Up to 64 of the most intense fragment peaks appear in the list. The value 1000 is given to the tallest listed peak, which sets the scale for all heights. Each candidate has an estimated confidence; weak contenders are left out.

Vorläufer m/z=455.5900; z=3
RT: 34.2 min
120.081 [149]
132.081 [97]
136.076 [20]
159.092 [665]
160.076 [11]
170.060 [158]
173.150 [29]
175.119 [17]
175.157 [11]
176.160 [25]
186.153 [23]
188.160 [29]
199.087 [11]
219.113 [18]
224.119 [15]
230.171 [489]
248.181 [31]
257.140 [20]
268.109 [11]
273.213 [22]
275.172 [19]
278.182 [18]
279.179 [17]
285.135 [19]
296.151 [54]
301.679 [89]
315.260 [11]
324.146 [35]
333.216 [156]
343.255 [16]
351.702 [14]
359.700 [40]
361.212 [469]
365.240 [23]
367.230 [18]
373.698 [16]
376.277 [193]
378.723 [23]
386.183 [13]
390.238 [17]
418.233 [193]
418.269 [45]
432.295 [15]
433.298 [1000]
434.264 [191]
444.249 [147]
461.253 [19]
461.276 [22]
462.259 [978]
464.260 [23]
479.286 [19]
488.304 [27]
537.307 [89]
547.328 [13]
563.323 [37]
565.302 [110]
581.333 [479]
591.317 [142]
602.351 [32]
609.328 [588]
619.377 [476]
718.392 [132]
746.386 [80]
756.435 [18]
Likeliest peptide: [TMT6plex]-MTFHWGK[TMT6plex] [very high, 99%]
Modified residues: a TMT 6/10/11-plex tag on the N-terminus and a TMT 6/10/11-plex tag on K7 | Mass error: +0.4 ppm | Bond coverage: 6 of 6 | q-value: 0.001 | Protein: Receptor-type tyrosine-protein phosphatase zeta (Ptprz1, Q62656) | Species: Rattus norvegicus | Neutral mass: 1363.748 Da | Order taken from the database: none
Ions assigned: {"imm F": 120.081, "imm W": 159.092, "intact tag": 230.171, "int(FH-CO)": 257.140, "int(FH)": 285.135, "int(HW-CO)": 296.151, "y3-NH3^2": 301.679, "int(HW)": 324.146, "a1": 333.216, "b1": 361.212, "b4^2": 373.698, "y1": 376.277, "y4^2": 378.723, "int(TFH)": 386.183, "y2": 433.298, "a2": 434.264, "b2-H2O": 444.249, "b2": 462.259, "a3": 581.333, "b3-H2O": 591.317, "y3-NH3": 602.351, "b3": 609.328, "y3": 619.377, "a4": 718.392, "b4": 746.386, "y4": 756.435}

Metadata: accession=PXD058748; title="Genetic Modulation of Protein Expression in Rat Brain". Sample origin: Rattus norvegicus. Recorded for this sample: material: whole brain. The digestion used trypsin. Peptides were fragmented with HCD and the spectra were recorded on Orbitrap Fusion.